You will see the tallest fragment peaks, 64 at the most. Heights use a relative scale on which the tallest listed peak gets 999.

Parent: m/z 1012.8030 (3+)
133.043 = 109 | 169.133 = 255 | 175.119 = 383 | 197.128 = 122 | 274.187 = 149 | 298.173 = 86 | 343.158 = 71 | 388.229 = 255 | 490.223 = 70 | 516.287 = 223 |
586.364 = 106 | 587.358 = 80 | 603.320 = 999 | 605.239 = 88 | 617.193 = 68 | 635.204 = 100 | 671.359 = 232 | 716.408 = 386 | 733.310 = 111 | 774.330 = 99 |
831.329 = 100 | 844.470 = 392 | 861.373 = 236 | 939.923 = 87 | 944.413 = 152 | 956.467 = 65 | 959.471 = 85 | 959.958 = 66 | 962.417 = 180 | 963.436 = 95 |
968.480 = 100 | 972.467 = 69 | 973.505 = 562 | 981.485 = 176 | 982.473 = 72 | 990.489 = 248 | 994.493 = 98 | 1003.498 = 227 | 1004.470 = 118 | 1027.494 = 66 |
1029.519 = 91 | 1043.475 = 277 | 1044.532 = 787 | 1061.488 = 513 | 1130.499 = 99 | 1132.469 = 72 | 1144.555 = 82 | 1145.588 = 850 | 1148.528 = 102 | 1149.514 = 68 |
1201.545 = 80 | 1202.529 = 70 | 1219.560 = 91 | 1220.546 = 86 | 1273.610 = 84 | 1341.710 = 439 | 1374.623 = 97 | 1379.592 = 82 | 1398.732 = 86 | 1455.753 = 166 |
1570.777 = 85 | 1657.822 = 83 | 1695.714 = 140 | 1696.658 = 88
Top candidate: SPSAFDQQTVSAC[+57.0215]SDGGPVTAEQISQNVR [very strong]
Modified residues: carbamidomethylation on C13
Calculated mass: 3035.3891 Da
Explained intensity: 76%
Cleavages seen: 23 of 28
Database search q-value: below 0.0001
Species: Rhizobium johnstonii
Order not fixed by the main ion series: S1-A4, D6-Q7, P18-V19
Annotated peaks:
- imm C(cam), 133.043
- PV-CO internal, 169.133
- y(1), 175.119
- PV internal, 197.128
- y(2), 274.187
- PVT internal, 298.173
- b(4), 343.158
- y(3), 388.229
- b(5), 490.223
- y(4), 516.287
- y(5), 603.320
- y(12)++, 671.359
- y(6), 716.408
- b(7), 733.310
- y(7), 844.470
- b(8), 861.373
- b(9)-H2O, 944.413
- y(8)-NH3, 956.467
- b(9), 962.417
- y(8), 973.505
- b(10)-H2O, 1043.475
- y(9), 1044.532
- b(10), 1061.488
- b(11)-H2O, 1130.499
- y(10), 1145.588
- b(11), 1148.528
- b(12)-H2O, 1201.545
- b(12)-NH3, 1202.529
- b(12), 1219.560
- y(12), 1341.710
- y(26)-NH3++, 1374.623
- b(13), 1379.592
- y(13), 1398.732
- y(14), 1455.753
- y(15), 1570.777
- y(16), 1657.822

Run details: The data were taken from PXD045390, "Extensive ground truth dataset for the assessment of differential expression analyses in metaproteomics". Digested with trypsin. The instrument was Orbitrap Exploris 480, and the fragmentation method was HCD.